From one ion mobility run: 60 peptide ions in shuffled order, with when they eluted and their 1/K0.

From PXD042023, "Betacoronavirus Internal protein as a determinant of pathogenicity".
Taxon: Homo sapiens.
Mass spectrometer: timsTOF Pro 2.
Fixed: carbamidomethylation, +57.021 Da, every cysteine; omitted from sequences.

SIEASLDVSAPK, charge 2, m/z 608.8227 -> 1/K0 0.957, RT 30.7 min
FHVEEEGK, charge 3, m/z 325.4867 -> 1/K0 0.706, RT 10.5 min
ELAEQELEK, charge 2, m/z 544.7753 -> 1/K0 0.855, RT 19.8 min
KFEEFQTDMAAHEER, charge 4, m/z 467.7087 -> 1/K0 0.778, RT 23.0 min
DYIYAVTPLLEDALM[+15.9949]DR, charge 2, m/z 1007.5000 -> 1/K0 1.215, RT 54.1 min
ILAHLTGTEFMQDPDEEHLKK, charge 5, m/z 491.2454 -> 1/K0 0.845, RT 31.7 min
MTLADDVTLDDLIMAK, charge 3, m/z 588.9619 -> 1/K0 0.884, RT 51.0 min
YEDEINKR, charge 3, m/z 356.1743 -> 1/K0 0.723, RT 9.2 min
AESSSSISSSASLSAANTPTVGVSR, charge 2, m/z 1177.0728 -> 1/K0 1.255, RT 32.1 min
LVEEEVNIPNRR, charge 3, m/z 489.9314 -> 1/K0 0.808, RT 23.2 min
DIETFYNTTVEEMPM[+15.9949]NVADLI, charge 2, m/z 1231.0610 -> 1/K0 1.270, RT 58.3 min
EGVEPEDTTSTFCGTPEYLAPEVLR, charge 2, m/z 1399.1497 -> 1/K0 1.363, RT 46.3 min
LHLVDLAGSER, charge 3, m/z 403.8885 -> 1/K0 0.732, RT 28.8 min
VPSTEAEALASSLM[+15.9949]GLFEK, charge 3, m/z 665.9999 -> 1/K0 0.968, RT 52.7 min
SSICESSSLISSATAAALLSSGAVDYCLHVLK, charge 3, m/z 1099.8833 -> 1/K0 1.325, RT 53.2 min
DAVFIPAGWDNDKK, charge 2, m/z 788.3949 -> 1/K0 1.110, RT 37.0 min
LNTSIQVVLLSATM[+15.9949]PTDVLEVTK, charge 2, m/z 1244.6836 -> 1/K0 1.363, RT 52.9 min
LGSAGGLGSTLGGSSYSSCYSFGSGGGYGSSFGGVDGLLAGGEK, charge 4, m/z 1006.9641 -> 1/K0 1.211, RT 49.7 min
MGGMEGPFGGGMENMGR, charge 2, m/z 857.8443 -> 1/K0 1.072, RT 38.2 min
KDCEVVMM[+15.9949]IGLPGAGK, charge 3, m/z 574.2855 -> 1/K0 0.865, RT 36.4 min
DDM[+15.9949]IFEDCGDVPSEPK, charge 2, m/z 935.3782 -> 1/K0 1.117, RT 35.3 min
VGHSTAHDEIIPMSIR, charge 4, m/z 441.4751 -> 1/K0 0.818, RT 27.0 min
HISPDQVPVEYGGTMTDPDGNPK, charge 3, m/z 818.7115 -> 1/K0 1.040, RT 32.7 min
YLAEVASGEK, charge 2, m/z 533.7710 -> 1/K0 0.831, RT 18.9 min
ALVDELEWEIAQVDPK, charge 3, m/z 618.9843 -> 1/K0 0.906, RT 52.8 min
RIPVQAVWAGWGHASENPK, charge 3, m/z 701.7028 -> 1/K0 1.019, RT 34.6 min
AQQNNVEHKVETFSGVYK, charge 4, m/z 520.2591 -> 1/K0 0.806, RT 24.3 min
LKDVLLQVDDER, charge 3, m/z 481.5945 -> 1/K0 0.791, RT 31.3 min
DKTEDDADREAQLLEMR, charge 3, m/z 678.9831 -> 1/K0 0.859, RT 31.4 min
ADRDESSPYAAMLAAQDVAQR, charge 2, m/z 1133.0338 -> 1/K0 1.236, RT 37.8 min
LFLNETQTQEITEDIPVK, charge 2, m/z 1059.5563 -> 1/K0 1.234, RT 45.1 min
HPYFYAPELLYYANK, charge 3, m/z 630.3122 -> 1/K0 0.931, RT 43.5 min
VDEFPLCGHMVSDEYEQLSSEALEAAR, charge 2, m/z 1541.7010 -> 1/K0 1.462, RT 49.0 min
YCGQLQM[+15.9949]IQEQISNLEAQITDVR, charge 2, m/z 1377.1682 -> 1/K0 1.378, RT 54.3 min
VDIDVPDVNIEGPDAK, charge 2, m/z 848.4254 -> 1/K0 1.087, RT 41.3 min
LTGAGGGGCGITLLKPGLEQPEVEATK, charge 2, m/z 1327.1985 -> 1/K0 1.372, RT 38.6 min
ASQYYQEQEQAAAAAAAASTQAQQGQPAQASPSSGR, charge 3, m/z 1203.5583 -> 1/K0 1.336, RT 35.0 min
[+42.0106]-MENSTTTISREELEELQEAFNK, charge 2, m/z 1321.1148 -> 1/K0 1.381, RT 50.6 min
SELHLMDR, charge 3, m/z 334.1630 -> 1/K0 0.724, RT 19.7 min
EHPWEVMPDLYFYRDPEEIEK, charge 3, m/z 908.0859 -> 1/K0 1.032, RT 45.8 min
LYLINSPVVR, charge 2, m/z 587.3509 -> 1/K0 0.951, RT 38.6 min
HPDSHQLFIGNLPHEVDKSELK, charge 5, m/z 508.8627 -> 1/K0 0.865, RT 31.2 min
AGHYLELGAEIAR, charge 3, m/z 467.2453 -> 1/K0 0.785, RT 31.1 min
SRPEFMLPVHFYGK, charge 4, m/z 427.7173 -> 1/K0 0.784, RT 38.3 min
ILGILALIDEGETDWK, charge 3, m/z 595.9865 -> 1/K0 0.908, RT 55.7 min
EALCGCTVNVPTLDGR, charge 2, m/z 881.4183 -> 1/K0 1.095, RT 37.3 min
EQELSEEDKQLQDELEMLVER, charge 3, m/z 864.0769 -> 1/K0 0.976, RT 49.8 min
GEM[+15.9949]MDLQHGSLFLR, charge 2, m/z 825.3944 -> 1/K0 1.091, RT 36.6 min
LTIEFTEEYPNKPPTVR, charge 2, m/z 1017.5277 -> 1/K0 1.234, RT 37.6 min
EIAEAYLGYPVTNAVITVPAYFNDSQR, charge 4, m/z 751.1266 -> 1/K0 1.035, RT 52.4 min
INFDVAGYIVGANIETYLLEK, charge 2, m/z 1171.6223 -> 1/K0 1.285, RT 56.4 min
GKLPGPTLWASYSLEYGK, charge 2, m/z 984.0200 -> 1/K0 1.229, RT 42.0 min
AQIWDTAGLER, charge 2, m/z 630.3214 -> 1/K0 0.932, RT 35.2 min
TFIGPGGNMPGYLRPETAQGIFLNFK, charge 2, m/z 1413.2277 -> 1/K0 1.430, RT 49.4 min
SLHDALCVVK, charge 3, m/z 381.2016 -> 1/K0 0.724, RT 24.5 min
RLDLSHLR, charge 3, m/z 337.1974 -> 1/K0 0.703, RT 18.7 min
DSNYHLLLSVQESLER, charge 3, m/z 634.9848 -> 1/K0 0.856, RT 43.7 min
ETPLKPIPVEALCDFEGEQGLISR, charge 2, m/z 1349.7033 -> 1/K0 1.400, RT 48.3 min
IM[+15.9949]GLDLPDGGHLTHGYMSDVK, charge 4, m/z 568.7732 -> 1/K0 0.930, RT 37.3 min
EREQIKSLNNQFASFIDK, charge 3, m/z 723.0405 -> 1/K0 0.912, RT 36.0 min